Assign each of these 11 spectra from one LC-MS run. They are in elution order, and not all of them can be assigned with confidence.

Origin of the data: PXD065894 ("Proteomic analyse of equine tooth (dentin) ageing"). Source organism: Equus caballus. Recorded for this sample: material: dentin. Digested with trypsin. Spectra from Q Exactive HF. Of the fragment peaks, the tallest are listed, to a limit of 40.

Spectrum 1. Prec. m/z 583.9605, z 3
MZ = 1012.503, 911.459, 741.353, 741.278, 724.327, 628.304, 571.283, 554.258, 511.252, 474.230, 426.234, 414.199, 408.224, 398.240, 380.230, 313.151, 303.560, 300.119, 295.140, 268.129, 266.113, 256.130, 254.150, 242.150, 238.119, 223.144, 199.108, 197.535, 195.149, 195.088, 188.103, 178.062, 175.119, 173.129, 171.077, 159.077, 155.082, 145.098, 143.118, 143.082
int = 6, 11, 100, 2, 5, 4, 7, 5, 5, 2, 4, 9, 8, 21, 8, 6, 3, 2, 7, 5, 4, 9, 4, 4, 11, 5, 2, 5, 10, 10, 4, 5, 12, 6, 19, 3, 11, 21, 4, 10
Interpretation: GARGEP[Oxidation]GPTGLP[Oxidation]GPP[Oxidation]GER (35%)
Marked peaks:
m/z 741.35: y(7)
m/z 175.12: y(1)
m/z 911.46: y(9)
m/z 238.12: internal GPT-H2O
m/z 256.13: internal GPT
m/z 571.28: y(5)
m/z 313.15: internal GPTG
m/z 1012.50: y(10)
m/z 268.13: internal P[Oxidation]GP
m/z 554.26: y(5)-NH3
m/z 724.33: y(7)-NH3
m/z 628.30: y(6)
m/z 300.12: internal GEP[Oxidation]
m/z 474.23: y(4)

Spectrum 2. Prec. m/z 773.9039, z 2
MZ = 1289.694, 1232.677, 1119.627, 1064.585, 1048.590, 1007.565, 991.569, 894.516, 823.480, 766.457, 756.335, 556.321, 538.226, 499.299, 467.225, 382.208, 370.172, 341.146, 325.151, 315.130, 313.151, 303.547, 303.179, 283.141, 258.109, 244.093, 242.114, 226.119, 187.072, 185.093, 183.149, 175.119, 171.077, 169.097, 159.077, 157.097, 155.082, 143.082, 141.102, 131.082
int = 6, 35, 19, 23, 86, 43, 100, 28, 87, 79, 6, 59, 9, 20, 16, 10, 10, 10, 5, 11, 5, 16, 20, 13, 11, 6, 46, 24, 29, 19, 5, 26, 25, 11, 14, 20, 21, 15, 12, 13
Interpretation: GEAGP[Oxidation]AGPAGPIGPVGAR (75%)
Marked peaks:
m/z 991.57: y(11)
m/z 823.48: y(9)
m/z 1048.59: y(12)
m/z 766.46: y(8)
m/z 556.32: y(6)
m/z 242.11: internal AGP[Oxidation]
m/z 1232.68: y(14)
m/z 187.07: b(2)
m/z 894.52: y(10)
m/z 175.12: y(1)
m/z 171.08: internal GP[Oxidation]
m/z 226.12: internal AGP
m/z 155.08: internal GP
m/z 303.18: y(3)
m/z 157.10: internal VG
m/z 499.30: y(5)
m/z 185.09: internal P[Oxidation]A
m/z 1119.63: y(13)
m/z 467.23: internal P[Oxidation]AGPAG
m/z 143.08: internal GP[Oxidation]-CO
m/z 159.08: a(2)
m/z 283.14: internal GPAG
m/z 141.10: internal PA-CO
m/z 315.13: b(4)
m/z 258.11: b(3)
m/z 169.10: internal PA
m/z 538.23: b(7)-H2O
m/z 1289.69: y(15)
m/z 313.15: internal AGP[Oxidation]A

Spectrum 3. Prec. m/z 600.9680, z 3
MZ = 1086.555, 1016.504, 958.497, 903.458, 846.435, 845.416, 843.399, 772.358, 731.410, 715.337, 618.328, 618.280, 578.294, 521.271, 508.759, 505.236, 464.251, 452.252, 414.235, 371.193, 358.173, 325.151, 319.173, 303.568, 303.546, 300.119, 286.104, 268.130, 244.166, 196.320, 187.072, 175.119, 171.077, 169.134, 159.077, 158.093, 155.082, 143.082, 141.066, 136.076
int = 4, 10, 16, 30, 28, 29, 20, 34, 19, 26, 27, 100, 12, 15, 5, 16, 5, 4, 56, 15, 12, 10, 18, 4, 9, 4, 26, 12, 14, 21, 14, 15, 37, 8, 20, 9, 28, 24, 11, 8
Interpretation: GPP[Oxidation]GPVGPP[Oxidation]GLAGPP[Oxidation]GESGR (65%)
Marked peaks:
m/z 618.28: y(6)
m/z 171.08: internal P[Oxidation]G
m/z 772.36: y(8)
m/z 845.42: b(10)
m/z 155.08: b(2)
m/z 715.34: y(7)
m/z 143.08: internal P[Oxidation]G-CO
m/z 159.08: internal GE-CO
m/z 843.40: y(9)
m/z 319.17: y(3)
m/z 958.50: b(11)
m/z 505.24: y(5)
m/z 521.27: b(6)
m/z 175.12: y(1)
m/z 187.07: internal GE
m/z 578.29: b(7)
m/z 358.17: y(7)++
m/z 268.13: b(3)
m/z 325.15: b(4)
m/z 158.09: y(1)-NH3
m/z 464.25: internal PP[Oxidation]GPV
m/z 300.12: internal P[Oxidation]GE
m/z 1086.56: b(13)
m/z 452.25: internal PP[Oxidation]GLA

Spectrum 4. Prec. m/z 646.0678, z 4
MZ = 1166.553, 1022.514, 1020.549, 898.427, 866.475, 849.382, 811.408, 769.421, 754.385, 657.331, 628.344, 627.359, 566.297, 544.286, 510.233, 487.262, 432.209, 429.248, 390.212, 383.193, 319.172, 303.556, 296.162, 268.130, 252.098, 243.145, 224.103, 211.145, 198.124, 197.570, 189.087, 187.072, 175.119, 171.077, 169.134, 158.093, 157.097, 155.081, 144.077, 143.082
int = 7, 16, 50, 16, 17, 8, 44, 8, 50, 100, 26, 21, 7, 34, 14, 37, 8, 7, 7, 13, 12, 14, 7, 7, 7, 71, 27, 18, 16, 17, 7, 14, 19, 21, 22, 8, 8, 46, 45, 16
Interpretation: GENGPVGPTGPVGAAGPSGPNGPP[Oxidation]GPAGSR (40%)
Marked peaks:
m/z 657.33: y(7)
m/z 754.39: y(8)
m/z 811.41: y(9)
m/z 487.26: y(5)
m/z 544.29: y(6)
m/z 175.12: y(1)
m/z 1022.51: y(11)
m/z 510.23: internal PSGPNG
m/z 187.07: b(2)
m/z 319.17: y(3)
m/z 158.09: y(1)-NH3
m/z 849.38: b(10)-NH3
m/z 1166.55: y(13)
m/z 390.21: y(4)
m/z 268.13: internal GPP[Oxidation]

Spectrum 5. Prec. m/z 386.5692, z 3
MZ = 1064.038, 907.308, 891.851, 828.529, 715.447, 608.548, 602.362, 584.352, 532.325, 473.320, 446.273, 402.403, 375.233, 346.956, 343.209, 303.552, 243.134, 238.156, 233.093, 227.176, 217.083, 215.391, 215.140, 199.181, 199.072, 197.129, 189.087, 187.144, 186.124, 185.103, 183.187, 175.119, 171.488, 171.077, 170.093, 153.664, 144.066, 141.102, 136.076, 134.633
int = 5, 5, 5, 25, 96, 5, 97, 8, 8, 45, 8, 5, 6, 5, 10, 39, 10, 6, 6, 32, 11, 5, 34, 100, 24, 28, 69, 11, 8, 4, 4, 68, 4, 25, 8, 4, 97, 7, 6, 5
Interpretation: EISLLKE[Carbamidomethyl]LR (40%); EISLLK[Carbamidomethyl]ELR (35%)
Too few site-determining ions to place the modification firmly.
Marked peaks for the first candidate:
m/z 602.36: y(4)
m/z 715.45: y(5)
m/z 175.12: y(1)
m/z 215.14: a(2)
m/z 828.53: y(6)
m/z 243.13: b(2)
m/z 584.35: y(4)-H2O

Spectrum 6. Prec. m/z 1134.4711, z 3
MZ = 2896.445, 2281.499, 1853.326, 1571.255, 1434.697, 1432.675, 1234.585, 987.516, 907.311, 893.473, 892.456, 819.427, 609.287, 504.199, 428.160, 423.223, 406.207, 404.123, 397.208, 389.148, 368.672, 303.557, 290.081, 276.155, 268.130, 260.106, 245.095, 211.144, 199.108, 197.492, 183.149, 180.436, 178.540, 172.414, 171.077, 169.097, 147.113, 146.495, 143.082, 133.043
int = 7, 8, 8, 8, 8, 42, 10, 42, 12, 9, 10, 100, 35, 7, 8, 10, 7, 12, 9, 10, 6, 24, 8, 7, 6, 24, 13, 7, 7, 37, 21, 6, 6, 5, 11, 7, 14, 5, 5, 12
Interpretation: VC[Carbamidomethyl]ELDENNSPM[Oxidation]C[Carbamidomethyl]VC[Carbamidomethyl]QDPTSC[Carbamidomethyl]PAPIGEFEK isolated at M+2 (25%); VC[Carbamidomethyl]ELDENN[Deamidated]SPM[Oxidation]C[Carbamidomethyl]VC[Carbamidomethyl]QDPTSC[Carbamidomethyl]PAPIGEFEK isolated at M+1 (25%); VC[Carbamidomethyl]ELDEN[Deamidated]NSPM[Oxidation]C[Carbamidomethyl]VC[Carbamidomethyl]QDPTSC[Carbamidomethyl]PAPIGEFEK isolated at M+1 (20%); VC[Carbamidomethyl]ELDENNSP[Oxidation]MC[Carbamidomethyl]VC[Carbamidomethyl]QDPTSC[Carbamidomethyl]PAPIGEFEK isolated at M+2 (10%)
Marked peaks for the first candidate:
m/z 819.43: y(7)
m/z 987.52: y(9)
m/z 1432.68: y(13)
m/z 609.29: y(5)
m/z 260.11: b(2)
m/z 183.15: internal PI-CO
m/z 147.11: y(1)
m/z 245.10: internal PM[Oxidation]
m/z 404.12: internal C[Carbamidomethyl]QD
m/z 133.04: imm(C(cam))
m/z 423.22: y(3)
m/z 1234.59: y(11)
m/z 389.15: b(3)
m/z 397.21: internal PIGE
m/z 290.08: internal C[Carbamidomethyl]E
m/z 211.14: internal PI
m/z 199.11: internal PT
m/z 276.16: y(2)
m/z 169.10: internal PA

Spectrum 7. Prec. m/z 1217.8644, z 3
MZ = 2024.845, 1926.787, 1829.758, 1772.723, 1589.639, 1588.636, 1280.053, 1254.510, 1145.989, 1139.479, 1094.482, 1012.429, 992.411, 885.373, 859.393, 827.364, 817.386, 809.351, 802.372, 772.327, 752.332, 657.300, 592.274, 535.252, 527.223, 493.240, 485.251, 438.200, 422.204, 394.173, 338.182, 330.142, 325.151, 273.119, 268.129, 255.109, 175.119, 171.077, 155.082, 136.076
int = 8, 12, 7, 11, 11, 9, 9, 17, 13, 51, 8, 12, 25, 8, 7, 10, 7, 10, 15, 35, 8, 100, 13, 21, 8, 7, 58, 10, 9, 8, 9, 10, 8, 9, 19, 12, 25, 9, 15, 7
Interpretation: GSQGSQGPAGPP[Oxidation]GPP[Oxidation]GPP[Oxidation]GPPGPSGGGYDFGYDGDFYR (30%)
Marked peaks:
m/z 657.30: y(5)
m/z 485.25: y(3)
m/z 1139.48: y(9)
m/z 772.33: y(6)
m/z 175.12: y(1)
m/z 992.41: y(8)
m/z 535.25: internal PP[Oxidation]GPP[Oxidation]G
m/z 268.13: internal GPP[Oxidation]
m/z 1254.51: y(10)
m/z 155.08: internal GP
m/z 1145.99: y(22)++
m/z 255.11: b(3)-H2O
m/z 1012.43: y(19)++
m/z 1926.79: y(18)
m/z 1772.72: y(16)
m/z 1589.64: y(14) M+1
m/z 438.20: internal P[Oxidation]GPP[Oxidation]G
m/z 330.14: b(4)
m/z 827.36: b(10)
m/z 809.35: b(10)-H2O
m/z 1588.64: y(14)
m/z 171.08: internal P[Oxidation]G
m/z 338.18: y(2)
m/z 422.20: internal P[Oxidation]GPPG
m/z 273.12: b(3)
m/z 752.33: b(9)-H2O
m/z 325.15: internal GPP[Oxidation]G
m/z 527.22: b(6)-H2O
m/z 1094.48: b(13)
m/z 136.08: imm(Y)
m/z 493.24: internal PAGPP[Oxidation]G

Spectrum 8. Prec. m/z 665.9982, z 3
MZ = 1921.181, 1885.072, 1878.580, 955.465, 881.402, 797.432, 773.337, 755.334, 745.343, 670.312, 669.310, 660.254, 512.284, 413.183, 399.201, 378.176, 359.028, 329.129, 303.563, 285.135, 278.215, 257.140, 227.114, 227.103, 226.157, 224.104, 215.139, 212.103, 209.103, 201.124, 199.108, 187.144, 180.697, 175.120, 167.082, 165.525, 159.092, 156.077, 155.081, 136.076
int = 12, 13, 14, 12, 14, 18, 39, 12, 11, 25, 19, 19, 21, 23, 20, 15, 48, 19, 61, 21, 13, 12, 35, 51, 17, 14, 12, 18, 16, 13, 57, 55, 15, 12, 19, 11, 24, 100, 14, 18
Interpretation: HFC[Carbamidomethyl]GGTLISPEWVLTAAH (90%)
Marked peaks:
m/z 156.08: y(1)
m/z 773.34: b(7)
m/z 227.11: y(2)
m/z 159.09: imm(W)
m/z 413.18: internal PEW
m/z 285.14: b(2)
m/z 512.28: y(5)
m/z 399.20: y(4)
m/z 660.25: b(6)
m/z 797.43: y(7)
m/z 209.10: y(2)-H2O
m/z 257.14: a(2)
m/z 755.33: b(7)-H2O
m/z 745.34: a(7)

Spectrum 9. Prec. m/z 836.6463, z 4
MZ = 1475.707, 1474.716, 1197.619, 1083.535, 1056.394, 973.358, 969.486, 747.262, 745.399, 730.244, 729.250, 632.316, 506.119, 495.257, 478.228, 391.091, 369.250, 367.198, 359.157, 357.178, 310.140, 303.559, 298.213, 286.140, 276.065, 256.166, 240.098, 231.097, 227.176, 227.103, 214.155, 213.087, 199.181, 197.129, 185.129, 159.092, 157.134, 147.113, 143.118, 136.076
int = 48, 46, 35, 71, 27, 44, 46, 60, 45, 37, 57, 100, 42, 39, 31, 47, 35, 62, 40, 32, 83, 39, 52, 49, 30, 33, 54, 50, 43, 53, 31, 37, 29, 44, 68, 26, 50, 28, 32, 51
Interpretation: QLN[Deamidated]C[Carbamidomethyl]DDPETEQAALLAVDYINSHIHQGYK (75%); Q[Deamidated]LNC[Carbamidomethyl]DDPETEQAALLAVDYINSHIHQGYK (15%)
Too few site-determining ions to place the modification firmly.
Marked peaks for the first candidate:
m/z 632.32: y(5)
m/z 1083.54: y(9)
m/z 185.13: internal AL
m/z 367.20: y(3)
m/z 747.26: b(6)
m/z 729.25: b(6)-H2O
m/z 227.10: internal PE
m/z 298.21: internal ALL
m/z 136.08: imm(Y)
m/z 231.10: internal ET
m/z 157.13: internal AL-CO
m/z 286.14: internal AVD
m/z 1475.71: y(12) M+1
m/z 391.09: internal N[Deamidated]C[Carbamidomethyl]D
m/z 969.49: y(8)
m/z 1474.72: y(12)
m/z 745.40: y(6)
m/z 973.36: b(8)
m/z 227.18: internal LL
m/z 506.12: internal N[Deamidated]C[Carbamidomethyl]DD
m/z 359.16: internal TEQ
m/z 495.26: y(4)
m/z 213.09: internal DP
m/z 369.25: internal AALL
m/z 256.17: internal AAL
m/z 357.18: b(3)
m/z 214.16: a(2)
m/z 478.23: y(4)-NH3
m/z 276.07: internal N[Deamidated]C[Carbamidomethyl]
m/z 199.18: internal LL-CO
m/z 147.11: y(1)
m/z 1056.39: b(9)-H2O

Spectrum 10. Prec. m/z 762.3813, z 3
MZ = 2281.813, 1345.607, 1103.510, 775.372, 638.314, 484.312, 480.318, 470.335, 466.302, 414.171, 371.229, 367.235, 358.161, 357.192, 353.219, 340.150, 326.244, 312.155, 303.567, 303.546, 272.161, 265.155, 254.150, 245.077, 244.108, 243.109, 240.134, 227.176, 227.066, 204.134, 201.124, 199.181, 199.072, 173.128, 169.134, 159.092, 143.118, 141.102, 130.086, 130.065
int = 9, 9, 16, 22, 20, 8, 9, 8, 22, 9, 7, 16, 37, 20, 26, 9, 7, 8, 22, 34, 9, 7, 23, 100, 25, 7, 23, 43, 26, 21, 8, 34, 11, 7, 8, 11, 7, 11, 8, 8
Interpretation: EDLIWGLLNQAQEHFGTE[Carbamidomethyl]K (25%); EDLIWGLLNQAQEHFGTEK[Carbamidomethyl] (10%)
Too few site-determining ions to place the modification firmly.
Marked peaks for the first candidate:
m/z 245.08: b(2)
m/z 358.16: b(3)
m/z 227.07: b(2)-H2O
m/z 775.37: y(6)
m/z 638.31: y(5)
m/z 357.19: internal IWG
m/z 1103.51: y(9)
m/z 159.09: imm(W)
m/z 1345.61: y(11)
m/z 340.15: b(3)-H2O
m/z 130.09: y(1)-NH3

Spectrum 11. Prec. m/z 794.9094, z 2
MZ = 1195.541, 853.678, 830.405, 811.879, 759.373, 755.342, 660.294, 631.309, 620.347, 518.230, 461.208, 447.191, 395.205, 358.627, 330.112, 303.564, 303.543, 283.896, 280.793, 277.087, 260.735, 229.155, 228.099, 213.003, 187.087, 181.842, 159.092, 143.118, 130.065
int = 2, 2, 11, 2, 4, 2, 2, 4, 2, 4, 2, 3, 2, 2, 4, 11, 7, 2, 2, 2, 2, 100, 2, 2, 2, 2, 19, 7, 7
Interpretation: AVEM[Oxidation]ALQAWSSAVPL (85%)
Marked peaks:
m/z 229.16: y(2)
m/z 159.09: imm(W)
m/z 830.41: b(8)
m/z 143.12: a(2)
m/z 759.37: b(7)
m/z 631.31: b(6)
m/z 518.23: b(5)
m/z 447.19: b(4)
m/z 461.21: internal EM[Oxidation]AL
m/z 277.09: internal EM[Oxidation]